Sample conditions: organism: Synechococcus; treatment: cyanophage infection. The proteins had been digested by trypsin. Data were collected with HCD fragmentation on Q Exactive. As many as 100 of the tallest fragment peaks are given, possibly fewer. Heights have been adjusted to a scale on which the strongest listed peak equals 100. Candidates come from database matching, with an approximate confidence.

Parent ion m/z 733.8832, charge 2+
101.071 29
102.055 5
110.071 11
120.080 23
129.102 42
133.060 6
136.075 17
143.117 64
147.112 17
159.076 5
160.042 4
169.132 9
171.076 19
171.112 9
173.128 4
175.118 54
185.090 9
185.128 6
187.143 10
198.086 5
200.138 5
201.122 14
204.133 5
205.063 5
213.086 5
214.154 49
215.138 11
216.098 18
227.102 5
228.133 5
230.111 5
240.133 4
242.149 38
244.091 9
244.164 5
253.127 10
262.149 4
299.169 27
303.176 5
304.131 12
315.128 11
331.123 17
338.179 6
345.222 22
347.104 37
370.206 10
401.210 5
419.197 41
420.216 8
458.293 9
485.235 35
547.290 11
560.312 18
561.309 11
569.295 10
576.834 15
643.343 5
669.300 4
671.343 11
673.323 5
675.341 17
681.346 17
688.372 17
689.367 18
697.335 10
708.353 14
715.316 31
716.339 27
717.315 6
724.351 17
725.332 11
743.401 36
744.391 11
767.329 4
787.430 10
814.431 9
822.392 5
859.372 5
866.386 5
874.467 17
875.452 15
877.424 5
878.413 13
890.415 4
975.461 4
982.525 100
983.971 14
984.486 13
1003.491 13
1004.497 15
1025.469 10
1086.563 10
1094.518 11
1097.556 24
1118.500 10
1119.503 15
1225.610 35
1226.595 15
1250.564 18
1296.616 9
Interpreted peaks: 175.118 = y1 +R, 743.401 = y7, 814.431 = y8 +A, 982.525 = y10 +PA, 1097.556 = y11 +D, 1225.610 = y13 +GA, 171.112 = b1 +[+57.0215]-L, 242.149 = b2 +A, 299.169 = b3 +G, 370.206 = b4 +A, 485.235 = b5 +D, 724.351 = b8 +PAA, 143.117 = a1, 214.154 = a2, 240.133 = internal PAA, 244.091 = internal GAD, 315.128 = internal AGAD, 102.055 = E immonium
Top hit: [+57.0215]-LAGADPAAPAEAVTR
ID confidence: fairly high
Calculated mass: 1465.7525 Da
Mass error: -0.4 ppm
Intensity explained: 35%
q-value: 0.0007